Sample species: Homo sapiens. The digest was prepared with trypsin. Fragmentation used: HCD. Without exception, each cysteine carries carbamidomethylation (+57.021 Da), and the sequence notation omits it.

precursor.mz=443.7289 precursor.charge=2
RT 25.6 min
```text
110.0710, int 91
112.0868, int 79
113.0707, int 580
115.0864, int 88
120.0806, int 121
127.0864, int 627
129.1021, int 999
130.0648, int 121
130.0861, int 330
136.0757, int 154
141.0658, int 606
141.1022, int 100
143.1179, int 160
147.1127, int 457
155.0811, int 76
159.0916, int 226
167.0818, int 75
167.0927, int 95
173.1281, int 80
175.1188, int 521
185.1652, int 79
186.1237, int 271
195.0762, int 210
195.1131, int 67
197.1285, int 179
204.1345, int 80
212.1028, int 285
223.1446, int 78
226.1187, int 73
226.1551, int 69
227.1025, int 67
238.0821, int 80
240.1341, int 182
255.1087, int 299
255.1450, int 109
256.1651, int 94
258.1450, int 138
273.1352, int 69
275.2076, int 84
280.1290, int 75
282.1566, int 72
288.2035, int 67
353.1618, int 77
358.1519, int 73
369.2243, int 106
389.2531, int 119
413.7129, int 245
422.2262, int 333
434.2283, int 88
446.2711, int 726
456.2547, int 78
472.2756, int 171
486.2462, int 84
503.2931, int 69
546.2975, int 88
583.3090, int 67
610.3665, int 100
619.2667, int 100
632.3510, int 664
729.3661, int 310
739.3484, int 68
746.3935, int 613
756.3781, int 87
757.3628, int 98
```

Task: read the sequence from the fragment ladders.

A precursor at m/z 443.7289 with charge 2+ means a neutral mass of 885.443 Da.

y ladder, read from the C-terminal end, beginning with water plus a proton (19.018):
y1 147.1127: +128.0949 = K
y2 275.2076: +128.0949 = K
y 389.2531: +114.0455 = a gap consistent with N, or G + G
y 446.2711: +57.0180 = G
y 632.3510: +186.0799 = W
y 746.3935: +114.0425 = N
From the final y ion to the full peptide (MH+): 140.06 = P with the terminal +43.01

b ions, from the N-terminus, starting at a proton (1.007):
b1 141.0658: +140.0585 = P with the terminal +43.01
b2 255.1087: +114.0429 = N

That gives (+43.01)-PNWG<gap 114.0455>KK; these steps do not settle the rest.

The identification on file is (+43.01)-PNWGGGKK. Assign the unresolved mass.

Gap 114.0455 -> GG (114.043)
Its calculated mass is 885.446 Da, and the precursor gives 885.443.

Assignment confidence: 99%
Assignments: 129.1021 [y1-H2O] | 446.2711 [y5] | 632.3510 [y6] | 746.3935 [y7] | 141.0658 [b1] | 113.0707 [a1] | 147.1127 [y1] | 130.0861 [y1-NH3] | 729.3661 [y7-NH3] | 255.1087 [b2] | 186.1237 [int GK] | 159.0916 [imm(W)] | 389.2531 [y4] | 275.2076 [y2] | 238.0821 [b2-NH3] | 358.1519 [int NWG]